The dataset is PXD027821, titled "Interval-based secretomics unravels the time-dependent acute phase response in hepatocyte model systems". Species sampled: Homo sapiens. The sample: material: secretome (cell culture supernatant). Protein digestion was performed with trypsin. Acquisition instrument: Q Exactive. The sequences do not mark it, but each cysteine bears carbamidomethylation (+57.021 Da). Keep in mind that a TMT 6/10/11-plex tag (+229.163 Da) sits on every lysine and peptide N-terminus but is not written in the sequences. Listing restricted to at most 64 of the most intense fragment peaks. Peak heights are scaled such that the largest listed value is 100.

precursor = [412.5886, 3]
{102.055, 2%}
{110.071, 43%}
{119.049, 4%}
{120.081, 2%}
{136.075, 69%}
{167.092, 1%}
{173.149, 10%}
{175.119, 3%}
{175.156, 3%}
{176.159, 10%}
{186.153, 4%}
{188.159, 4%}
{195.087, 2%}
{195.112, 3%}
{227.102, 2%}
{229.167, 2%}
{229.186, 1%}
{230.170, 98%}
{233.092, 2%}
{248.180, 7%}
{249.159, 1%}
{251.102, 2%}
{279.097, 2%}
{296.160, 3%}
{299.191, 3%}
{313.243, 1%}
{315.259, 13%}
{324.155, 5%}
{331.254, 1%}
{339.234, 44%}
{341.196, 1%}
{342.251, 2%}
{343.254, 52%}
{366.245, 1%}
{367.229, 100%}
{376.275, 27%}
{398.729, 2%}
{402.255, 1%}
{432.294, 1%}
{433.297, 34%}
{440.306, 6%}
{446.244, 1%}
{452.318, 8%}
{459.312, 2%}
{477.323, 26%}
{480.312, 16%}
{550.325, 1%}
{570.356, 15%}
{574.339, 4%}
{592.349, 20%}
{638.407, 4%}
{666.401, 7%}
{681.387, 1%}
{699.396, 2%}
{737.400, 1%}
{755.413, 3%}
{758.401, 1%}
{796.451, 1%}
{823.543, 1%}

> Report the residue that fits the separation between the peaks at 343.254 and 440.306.
Here the gap is 97.052, a match for proline (P) with its residue mass of 97.053.

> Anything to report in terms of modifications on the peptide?
Nope.

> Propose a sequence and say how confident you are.
LPPEHGK
Reliability: 95%
Close rivals: IPPEHGK (5%)
The I/L forms fit the peaks equally well.

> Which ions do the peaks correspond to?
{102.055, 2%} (immonium E)
{110.071, 43%} (immonium H)
{119.049, 4%} (?)
{120.081, 2%} (?)
{136.075, 69%} (?)
{167.092, 1%} (?)
{173.149, 10%} (?)
{175.119, 3%} (?)
{175.156, 3%} (?)
{176.159, 10%} (?)
{186.153, 4%} (?)
{188.159, 4%} (?)
{195.087, 2%} (?)
{195.112, 3%} (?)
{227.102, 2%} (?)
{229.167, 2%} (?)
{229.186, 1%} (?)
{230.170, 98%} (cleaved tag)
{233.092, 2%} (?)
{248.180, 7%} (?)
{249.159, 1%} (?)
{251.102, 2%} (?)
{279.097, 2%} (?)
{296.160, 3%} (?)
{299.191, 3%} (?)
{313.243, 1%} (?)
{315.259, 13%} (a1)
{324.155, 5%} (PPE internal)
{331.254, 1%} (?)
{339.234, 44%} (?)
{341.196, 1%} (y4-H2O 2+)
{342.251, 2%} (?)
{343.254, 52%} (b1)
{366.245, 1%} (?)
{367.229, 100%} (?)
{376.275, 27%} (y1)
{398.729, 2%} (y5 2+)
{402.255, 1%} (?)
{432.294, 1%} (?)
{433.297, 34%} (y2)
{440.306, 6%} (b2)
{446.244, 1%} (?)
{452.318, 8%} (?)
{459.312, 2%} (?)
{477.323, 26%} (?)
{480.312, 16%} (?)
{550.325, 1%} (?)
{570.356, 15%} (y3)
{574.339, 4%} (?)
{592.349, 20%} (?)
{638.407, 4%} (a4)
{666.401, 7%} (b4)
{681.387, 1%} (y4-H2O)
{699.396, 2%} (y4)
{737.400, 1%} (?)
{755.413, 3%} (?)
{758.401, 1%} (?)
{796.451, 1%} (y5)
{823.543, 1%} (?)

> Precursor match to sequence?
A theoretical m/z of 412.5886 puts the error at 0.0 ppm.

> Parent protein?
Golgi-specific brefeldin A-resistance guanine nucleotide exchange factor 1 (GBF1, Q92538), residues 653 to 659 (other genes whose proteins hold it: 2).

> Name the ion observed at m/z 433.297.
What appears at m/z 433.297 is y2, namely the last 2 residues (GK), charge 1+.